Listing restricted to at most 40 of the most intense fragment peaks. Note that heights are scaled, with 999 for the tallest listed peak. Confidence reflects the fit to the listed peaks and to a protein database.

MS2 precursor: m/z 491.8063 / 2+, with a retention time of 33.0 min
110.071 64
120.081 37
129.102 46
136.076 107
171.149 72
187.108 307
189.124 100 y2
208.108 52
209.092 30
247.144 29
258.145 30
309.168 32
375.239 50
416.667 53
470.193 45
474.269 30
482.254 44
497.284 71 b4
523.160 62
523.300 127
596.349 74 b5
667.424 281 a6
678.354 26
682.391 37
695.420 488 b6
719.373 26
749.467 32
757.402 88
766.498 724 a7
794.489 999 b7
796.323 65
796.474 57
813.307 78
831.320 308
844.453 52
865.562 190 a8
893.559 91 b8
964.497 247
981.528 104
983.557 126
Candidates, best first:
  RPKDVVVVA, probability 99%
Elemental formula: C44H79N13O12
Precursor mass error: +0.9 ppm
Protein match: Lysophosphatidic acid receptor 2 (LPAR2, Q9HBW0)
Measured neutral mass: 981.598 Da

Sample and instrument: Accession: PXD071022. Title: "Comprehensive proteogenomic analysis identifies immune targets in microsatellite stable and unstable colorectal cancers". The sample derives from Homo sapiens. Data were acquired on peptides that had not been treated with a protease. The measurements were made on Orbitrap Ascend.